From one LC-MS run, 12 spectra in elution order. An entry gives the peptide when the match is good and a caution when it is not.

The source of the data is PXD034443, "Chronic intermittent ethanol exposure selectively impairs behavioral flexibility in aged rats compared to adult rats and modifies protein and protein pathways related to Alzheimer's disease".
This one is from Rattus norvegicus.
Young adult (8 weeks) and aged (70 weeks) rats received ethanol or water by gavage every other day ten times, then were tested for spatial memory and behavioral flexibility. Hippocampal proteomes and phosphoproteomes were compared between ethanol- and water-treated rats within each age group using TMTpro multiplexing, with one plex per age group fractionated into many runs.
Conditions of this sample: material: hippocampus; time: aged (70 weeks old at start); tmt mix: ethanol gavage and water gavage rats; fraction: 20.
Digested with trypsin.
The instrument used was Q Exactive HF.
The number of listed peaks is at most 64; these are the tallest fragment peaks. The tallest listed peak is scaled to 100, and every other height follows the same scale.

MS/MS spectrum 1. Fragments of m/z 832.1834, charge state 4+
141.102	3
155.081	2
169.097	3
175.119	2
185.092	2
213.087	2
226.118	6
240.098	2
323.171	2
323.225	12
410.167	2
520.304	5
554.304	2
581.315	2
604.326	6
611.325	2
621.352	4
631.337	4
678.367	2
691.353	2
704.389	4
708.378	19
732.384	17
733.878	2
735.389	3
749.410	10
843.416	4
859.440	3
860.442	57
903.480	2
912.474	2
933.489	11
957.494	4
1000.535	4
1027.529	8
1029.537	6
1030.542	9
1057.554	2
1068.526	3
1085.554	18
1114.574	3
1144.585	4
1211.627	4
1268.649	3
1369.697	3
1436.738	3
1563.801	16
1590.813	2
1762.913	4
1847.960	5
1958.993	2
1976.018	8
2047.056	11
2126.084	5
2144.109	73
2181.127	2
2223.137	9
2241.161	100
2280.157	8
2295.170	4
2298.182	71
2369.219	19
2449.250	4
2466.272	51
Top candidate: unassigned

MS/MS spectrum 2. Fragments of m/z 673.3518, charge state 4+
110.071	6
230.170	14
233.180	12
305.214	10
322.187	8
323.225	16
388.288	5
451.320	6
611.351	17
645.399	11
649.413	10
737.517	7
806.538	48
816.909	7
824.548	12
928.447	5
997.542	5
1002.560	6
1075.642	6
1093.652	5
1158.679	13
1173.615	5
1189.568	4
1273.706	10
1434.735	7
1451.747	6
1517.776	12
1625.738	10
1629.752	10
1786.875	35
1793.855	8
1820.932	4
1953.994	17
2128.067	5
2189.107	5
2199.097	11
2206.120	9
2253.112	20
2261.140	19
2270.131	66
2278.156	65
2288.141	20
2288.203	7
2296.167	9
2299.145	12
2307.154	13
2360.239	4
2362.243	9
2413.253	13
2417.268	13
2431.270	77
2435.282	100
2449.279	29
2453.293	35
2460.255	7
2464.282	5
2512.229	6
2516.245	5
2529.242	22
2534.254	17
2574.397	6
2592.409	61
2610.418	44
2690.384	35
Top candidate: (+304.21)-K(+304.21)S(+79.97)PGDEDDK(+304.21)DC(+57.02)K(+304.21), probability 0.95
Residues the ladder does not order: P3-G4, E6-D7, K9-D10
Fragment ions: 305.21 whole tag, 451.32 y1, 611.35 y2, 737.52 b1, 806.54 b2-H3PO4, 816.91 y8++, 928.45 y11-H3PO4++, 1075.64 b5-H3PO4, 1158.68 y4, 1173.62 b5, 1273.71 y5, 1434.74 b8-H3PO4, 1517.78 y7, 1786.88 y10, 2690.38 prec

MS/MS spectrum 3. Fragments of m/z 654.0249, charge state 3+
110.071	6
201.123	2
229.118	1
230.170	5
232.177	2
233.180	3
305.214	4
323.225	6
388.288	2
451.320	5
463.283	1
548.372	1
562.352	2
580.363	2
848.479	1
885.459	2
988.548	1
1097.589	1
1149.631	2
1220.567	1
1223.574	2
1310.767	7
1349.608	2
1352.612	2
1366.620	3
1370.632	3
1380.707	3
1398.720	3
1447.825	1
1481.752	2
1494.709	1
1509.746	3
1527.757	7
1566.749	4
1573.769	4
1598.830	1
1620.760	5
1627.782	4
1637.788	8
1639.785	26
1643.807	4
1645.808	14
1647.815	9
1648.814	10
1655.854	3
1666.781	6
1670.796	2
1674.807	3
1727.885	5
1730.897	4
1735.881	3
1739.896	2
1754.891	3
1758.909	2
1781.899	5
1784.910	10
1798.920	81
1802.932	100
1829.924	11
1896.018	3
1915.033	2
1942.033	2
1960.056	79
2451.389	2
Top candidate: (+304.21)-GTVTGQVQGPEEK(+304.21) plus a sodium ion in place of a proton (+21.982 Da), site not determined, probability 0.40
Fragment ions: 305.21 whole tag, 451.32 y1, 463.28 b2, 562.35 b3, 580.36 y2, 848.48 b6, 885.46 y5, 1380.71 b11, 1398.72 y10, 1481.75 a12, 1509.75 b12, 1598.83 y12, 1960.06 prec

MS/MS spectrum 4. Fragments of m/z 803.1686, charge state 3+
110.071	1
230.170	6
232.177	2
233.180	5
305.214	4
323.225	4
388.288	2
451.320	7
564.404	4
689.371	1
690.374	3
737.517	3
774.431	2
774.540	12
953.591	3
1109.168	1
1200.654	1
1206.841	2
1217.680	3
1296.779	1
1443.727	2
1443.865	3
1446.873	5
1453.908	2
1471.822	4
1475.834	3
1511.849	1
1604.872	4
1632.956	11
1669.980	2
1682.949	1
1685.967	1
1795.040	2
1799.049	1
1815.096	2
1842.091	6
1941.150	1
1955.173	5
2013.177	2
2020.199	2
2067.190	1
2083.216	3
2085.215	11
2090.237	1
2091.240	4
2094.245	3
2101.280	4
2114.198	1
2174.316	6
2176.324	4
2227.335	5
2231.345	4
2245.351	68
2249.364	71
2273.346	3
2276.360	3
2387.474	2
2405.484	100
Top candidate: (+304.21)-K(+304.21)SESC(+57.02)K(+304.21)PILK(+304.21) via the M+1 peak, probability 0.85
Residues the ladder does not order: S2-E3, S4-C5, P7-I8
Fragment ions: 305.21 whole tag, 451.32 y1, 564.40 y2, 737.52 b1, 774.54 y4, 953.59 b3, 1200.65 b5, 1206.84 y5, 1453.91 y7, 1632.96 b6, 1669.98 y9

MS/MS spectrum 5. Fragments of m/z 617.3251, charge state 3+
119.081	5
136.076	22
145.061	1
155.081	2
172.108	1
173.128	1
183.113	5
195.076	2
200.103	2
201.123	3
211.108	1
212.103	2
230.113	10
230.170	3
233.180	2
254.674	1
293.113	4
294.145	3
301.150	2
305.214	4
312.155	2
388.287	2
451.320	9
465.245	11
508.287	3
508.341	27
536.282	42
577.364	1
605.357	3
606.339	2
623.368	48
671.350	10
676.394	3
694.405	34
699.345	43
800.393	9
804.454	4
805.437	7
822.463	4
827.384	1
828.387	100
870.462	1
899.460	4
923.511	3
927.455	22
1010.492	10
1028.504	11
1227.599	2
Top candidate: (+304.21)-C(+57.02)AYEVTQAN(+0.98)GK(+304.21), probability 0.99
Residues the ladder does not order: none
Fragment ions: 136.08 imm. Y, 172.11 int QA-CO, 173.13 int VT-CO, 183.11 int VT-H2O, 200.10 int QA, 201.12 int VT, 212.10 int TQ-H2O, 230.11 int TQ, 254.67 y2++, 293.11 int YE, 301.15 int TQA, 305.21 whole tag, 451.32 y1, 465.25 b1, 508.29 a2, 508.34 y2, 536.28 b2, 605.36 y3-H2O, 606.34 y3-NH3, 623.37 y3, 671.35 a3, 676.39 y4-H2O, 694.41 y4, 699.35 b3, 800.39 a4, 805.44 y5-NH3, 822.46 y5, 828.39 b4, 899.46 a5, 923.51 y6, 927.46 b5, 1010.49 b6-H2O, 1028.50 b6, 1227.60 b8

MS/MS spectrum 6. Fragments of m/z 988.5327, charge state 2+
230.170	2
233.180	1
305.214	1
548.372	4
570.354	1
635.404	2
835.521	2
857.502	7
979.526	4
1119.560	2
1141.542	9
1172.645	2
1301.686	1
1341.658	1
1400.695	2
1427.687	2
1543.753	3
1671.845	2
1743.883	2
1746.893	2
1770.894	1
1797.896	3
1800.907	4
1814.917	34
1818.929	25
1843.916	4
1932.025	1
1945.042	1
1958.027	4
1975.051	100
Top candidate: (+304.21)-GNAQESLDTVSPK(+304.21) and a sodium ion in place of a proton (+21.982 Da), position not fixed by the fragments, probability 0.40
Fragment ions: 305.21 whole tag, 548.37 y2, 635.40 y3, 835.52 y5, 979.53 prec-H2O++, 1141.54 b8, 1172.65 y8, 1301.69 y9, 1341.66 b10

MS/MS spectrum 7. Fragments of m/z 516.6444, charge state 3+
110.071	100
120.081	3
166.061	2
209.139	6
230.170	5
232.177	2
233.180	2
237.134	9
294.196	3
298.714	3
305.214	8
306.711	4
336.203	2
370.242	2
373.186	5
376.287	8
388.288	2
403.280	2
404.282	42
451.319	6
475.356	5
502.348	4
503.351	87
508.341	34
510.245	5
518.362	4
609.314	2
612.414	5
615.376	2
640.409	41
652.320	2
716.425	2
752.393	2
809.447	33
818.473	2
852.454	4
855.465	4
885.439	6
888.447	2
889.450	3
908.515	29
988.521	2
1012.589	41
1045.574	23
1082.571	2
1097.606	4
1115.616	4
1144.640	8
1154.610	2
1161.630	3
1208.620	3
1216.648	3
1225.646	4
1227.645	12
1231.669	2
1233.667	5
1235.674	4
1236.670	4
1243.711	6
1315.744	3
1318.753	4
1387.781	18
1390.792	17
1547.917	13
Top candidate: (+304.21)-VVHVN(-17.03)GFGK(+304.21), probability 0.70
Fragment ions: 110.07 imm. H, 120.08 imm. F, 209.14 int VH-CO, 237.13 int VH, 305.21 whole tag, 336.20 int VHV, 370.24 b4++, 376.29 a1, 404.28 b1, 451.32 y1, 475.36 a2, 503.35 b2, 508.34 y2, 612.41 a3, 640.41 b3, 809.45 y5, 908.52 y6, 1045.57 y7, 1097.61 b8, 1144.64 y8, 1547.92 prec

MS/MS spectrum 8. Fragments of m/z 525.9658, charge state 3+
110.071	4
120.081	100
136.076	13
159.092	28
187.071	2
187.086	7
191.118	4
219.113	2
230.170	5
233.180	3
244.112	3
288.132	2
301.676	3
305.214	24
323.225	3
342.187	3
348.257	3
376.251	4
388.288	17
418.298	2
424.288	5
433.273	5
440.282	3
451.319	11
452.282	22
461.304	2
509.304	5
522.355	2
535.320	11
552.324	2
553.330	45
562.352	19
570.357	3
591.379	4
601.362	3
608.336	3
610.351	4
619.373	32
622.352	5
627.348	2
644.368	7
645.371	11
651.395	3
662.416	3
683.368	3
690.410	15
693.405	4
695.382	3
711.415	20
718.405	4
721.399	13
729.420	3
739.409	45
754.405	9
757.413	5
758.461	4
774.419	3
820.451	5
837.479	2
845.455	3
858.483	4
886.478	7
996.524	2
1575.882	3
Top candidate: (+304.21)-FTWFAGE(-18.01)K(+304.21), probability 0.90
Residues the ladder does not order: none
Fragment ions: 120.08 imm. F, 159.09 imm. W, 191.12 int FA-CO, 219.11 int FA, 288.13 int TW, 301.68 y3-NH3++, 305.21 whole tag, 424.29 a1, 451.32 y1, 452.28 b1, 535.32 b2-H2O, 553.33 b2, 562.35 y2, 601.36 y3-H2O, 619.37 y3, 690.41 y4, 711.42 a3, 721.40 b3-H2O, 739.41 b3, 820.45 y5-NH3, 837.48 y5, 858.48 a4, 886.48 b4, 996.52 b6-H2O, 1575.88 prec

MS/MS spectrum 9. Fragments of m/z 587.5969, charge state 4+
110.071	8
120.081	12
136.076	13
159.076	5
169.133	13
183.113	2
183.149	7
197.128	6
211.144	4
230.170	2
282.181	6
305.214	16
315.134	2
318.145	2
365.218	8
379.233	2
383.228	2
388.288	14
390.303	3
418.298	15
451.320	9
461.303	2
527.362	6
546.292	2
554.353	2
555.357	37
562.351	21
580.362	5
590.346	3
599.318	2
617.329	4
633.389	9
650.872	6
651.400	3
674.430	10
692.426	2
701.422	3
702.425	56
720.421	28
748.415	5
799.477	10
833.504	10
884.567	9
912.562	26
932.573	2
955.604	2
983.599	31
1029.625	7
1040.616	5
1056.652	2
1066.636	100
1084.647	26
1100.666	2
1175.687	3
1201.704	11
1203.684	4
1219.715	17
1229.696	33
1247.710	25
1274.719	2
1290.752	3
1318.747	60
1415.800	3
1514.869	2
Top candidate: not identified

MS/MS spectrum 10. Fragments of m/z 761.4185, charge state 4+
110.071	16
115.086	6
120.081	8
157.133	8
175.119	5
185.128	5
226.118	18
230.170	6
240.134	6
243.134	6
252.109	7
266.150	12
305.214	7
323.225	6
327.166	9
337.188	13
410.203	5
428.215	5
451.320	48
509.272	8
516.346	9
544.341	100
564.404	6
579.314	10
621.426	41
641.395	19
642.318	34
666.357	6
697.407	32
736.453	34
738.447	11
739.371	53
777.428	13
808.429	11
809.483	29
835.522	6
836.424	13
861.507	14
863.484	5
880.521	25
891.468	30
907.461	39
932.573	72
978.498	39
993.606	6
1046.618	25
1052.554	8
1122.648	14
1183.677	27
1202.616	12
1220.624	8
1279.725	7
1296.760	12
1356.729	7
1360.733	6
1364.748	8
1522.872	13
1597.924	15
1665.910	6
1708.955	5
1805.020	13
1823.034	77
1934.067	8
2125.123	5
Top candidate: (+304.21)-GS(+79.97)LPPAALEPQTTVIHNPVDGIK(+304.21), probability 0.98
Residues the ladder does not order: G1-L3, L8-E9, P10-Q11, T12-V14
Fragment ions: 110.07 imm. H, 157.13 int AL-CO, 185.13 int AL, 226.12 int PQ, 240.13 int PAA, 243.13 int LE, 252.11 int HN, 266.15 int PPA, 305.21 whole tag, 327.17 int PQT, 337.19 int PPAA, 428.22 int PQTT, 451.32 y1, 544.34 b3-H3PO4, 564.40 y2, 579.31 int PPAALE, 621.43 y3, 641.40 b4-H3PO4, 642.32 b3, 736.45 y4, 738.45 b5-H3PO4, 739.37 b4, 808.43 a5, 809.48 b6-H3PO4, 835.52 y5, 836.42 b5, 880.52 b7-H3PO4, 907.46 b6, 932.57 y6, 978.50 b7, 993.61 b8-H3PO4, 1046.62 y7, 1122.65 b9-H3PO4, 1183.68 y8, 1202.62 b9-H2O, 1220.62 b9, 1279.73 y9-NH3, 1296.76 y9, 1597.92 y12, 1708.96 y13-NH3, 1805.02 y14-H2O, 1823.03 y14, 1934.07 y15-H2O

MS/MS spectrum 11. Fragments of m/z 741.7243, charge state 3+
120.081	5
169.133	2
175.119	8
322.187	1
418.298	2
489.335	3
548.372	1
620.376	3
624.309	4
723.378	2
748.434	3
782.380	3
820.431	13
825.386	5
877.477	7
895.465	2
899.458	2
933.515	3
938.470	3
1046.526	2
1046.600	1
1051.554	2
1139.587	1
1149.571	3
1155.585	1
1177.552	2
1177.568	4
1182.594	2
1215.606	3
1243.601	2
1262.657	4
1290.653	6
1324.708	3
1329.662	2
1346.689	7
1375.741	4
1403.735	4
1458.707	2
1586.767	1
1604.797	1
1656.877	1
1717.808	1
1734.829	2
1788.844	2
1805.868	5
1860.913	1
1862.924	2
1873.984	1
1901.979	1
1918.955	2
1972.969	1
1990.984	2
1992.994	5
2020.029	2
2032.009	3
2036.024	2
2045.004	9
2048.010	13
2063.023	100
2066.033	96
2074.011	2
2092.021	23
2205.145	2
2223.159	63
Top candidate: (+304.21)-LAMQEFMILPVGASSFR with a sodium ion in place of a proton (+21.982 Da); the site is not settled, probability 0.90
Fragment ions: 120.08 imm. F, 175.12 y1, 322.19 y2, 418.30 b1, 489.34 b2, 620.38 b3, 624.31 y6, 723.38 y7, 748.43 b4, 820.43 y8, 899.46 b5, 933.52 y9, 1046.53 b6, 1046.60 y10, 1149.57 a7, 1177.57 b7, 1262.66 a8, 1290.65 b8, 1324.71 y12, 1375.74 a9, 1403.74 b9, 1458.71 y13-NH3, 1586.77 y14-NH3, 1656.88 b12, 1717.81 y15-NH3, 1734.83 y15, 1788.84 y16-NH3, 1805.87 y16, 1873.98 a15, 1901.98 b15, 2032.01 b16-NH3, 2223.16 prec

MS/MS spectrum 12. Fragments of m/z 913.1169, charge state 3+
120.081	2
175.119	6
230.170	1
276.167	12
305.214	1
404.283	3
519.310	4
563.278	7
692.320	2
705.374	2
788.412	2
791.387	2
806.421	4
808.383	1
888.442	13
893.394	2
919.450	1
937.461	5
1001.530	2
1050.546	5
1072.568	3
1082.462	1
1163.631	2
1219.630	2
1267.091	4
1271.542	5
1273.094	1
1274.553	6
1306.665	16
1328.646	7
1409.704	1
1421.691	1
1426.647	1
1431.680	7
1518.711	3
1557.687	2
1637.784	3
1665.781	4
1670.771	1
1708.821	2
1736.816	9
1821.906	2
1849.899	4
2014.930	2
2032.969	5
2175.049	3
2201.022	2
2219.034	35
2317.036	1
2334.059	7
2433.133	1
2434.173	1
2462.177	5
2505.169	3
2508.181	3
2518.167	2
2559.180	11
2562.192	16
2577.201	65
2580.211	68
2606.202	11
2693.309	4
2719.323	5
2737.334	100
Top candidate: (+304.21)-VDGETMIIMDSFALPVEGTETR with a sodium ion in place of a proton (+21.982 Da) (unlocalised), probability 0.90
Fragment ions: 120.08 imm. F, 175.12 y1, 276.17 y2, 305.21 whole tag, 404.28 b1, 519.31 b2, 563.28 y5, 692.32 y6, 705.37 b4, 788.41 b5-H2O, 791.39 y7, 806.42 b5, 888.44 y8, 919.45 b6-H2O, 937.46 b6, 1001.53 y9, 1050.55 b7, 1072.57 y10, 1163.63 b8, 1219.63 y11, 1306.67 y12, 1426.65 y13-NH3, 1431.68 b10, 1518.71 b11, 1557.69 y14-NH3, 1637.78 a12, 1665.78 b12, 1670.77 y15-NH3, 1708.82 a13, 1736.82 b13, 1821.91 a14, 1849.90 b14, 2032.97 y18, 2175.05 b17, 2201.02 y20-H2O, 2219.03 y20, 2317.04 y21-NH3, 2334.06 y21, 2434.17 a20, 2462.18 b20, 2737.33 prec